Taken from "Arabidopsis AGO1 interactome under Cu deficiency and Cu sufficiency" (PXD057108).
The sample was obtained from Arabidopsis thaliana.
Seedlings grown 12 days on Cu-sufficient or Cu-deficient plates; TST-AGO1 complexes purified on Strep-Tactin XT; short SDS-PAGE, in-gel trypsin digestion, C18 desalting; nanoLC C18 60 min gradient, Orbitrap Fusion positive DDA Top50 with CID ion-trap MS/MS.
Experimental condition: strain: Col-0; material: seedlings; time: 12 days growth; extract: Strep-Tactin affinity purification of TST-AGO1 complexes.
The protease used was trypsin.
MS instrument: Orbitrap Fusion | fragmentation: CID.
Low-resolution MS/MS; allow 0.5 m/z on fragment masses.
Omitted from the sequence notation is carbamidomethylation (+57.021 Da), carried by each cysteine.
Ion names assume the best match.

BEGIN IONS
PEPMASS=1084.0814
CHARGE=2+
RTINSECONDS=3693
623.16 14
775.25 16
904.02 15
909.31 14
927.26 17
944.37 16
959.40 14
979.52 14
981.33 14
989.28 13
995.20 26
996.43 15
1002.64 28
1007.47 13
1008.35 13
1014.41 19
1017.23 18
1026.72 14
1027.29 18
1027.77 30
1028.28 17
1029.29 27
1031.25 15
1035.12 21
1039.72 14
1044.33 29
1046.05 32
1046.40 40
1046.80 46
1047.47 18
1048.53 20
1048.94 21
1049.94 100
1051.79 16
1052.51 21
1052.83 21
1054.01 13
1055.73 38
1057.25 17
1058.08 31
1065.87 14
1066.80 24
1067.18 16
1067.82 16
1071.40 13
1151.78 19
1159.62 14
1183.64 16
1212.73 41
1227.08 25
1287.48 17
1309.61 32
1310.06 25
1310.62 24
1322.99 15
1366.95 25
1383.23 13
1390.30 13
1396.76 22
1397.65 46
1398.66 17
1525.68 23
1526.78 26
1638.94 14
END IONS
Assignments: y5 = 623.16; y9 = 1049.94; y10 = 1212.73; y11 = 1309.61; y12 = 1396.76; y13 = 1525.68; y14 = 1638.94; y18(2+) = 1027.77; b14-H2O = 1526.78
Proposed peptide: ICIAALESPYALNKTFEVK
Confidence: high, 90%
Alternative assignments: none close
Modified residues: only the fixed ones | Molecular formula: C99H159N23O29S | Calculated monoisotopic mass: 2166.1395 Da | Precursor mass error: +4.0 ppm | Intensity explained: 21% | Backbone bonds with an ion: 8 of 18 | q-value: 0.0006 | Neutral mass: 2166.148 Da | Stretches of unproven order: C2-A5, A11-K14, T15-K19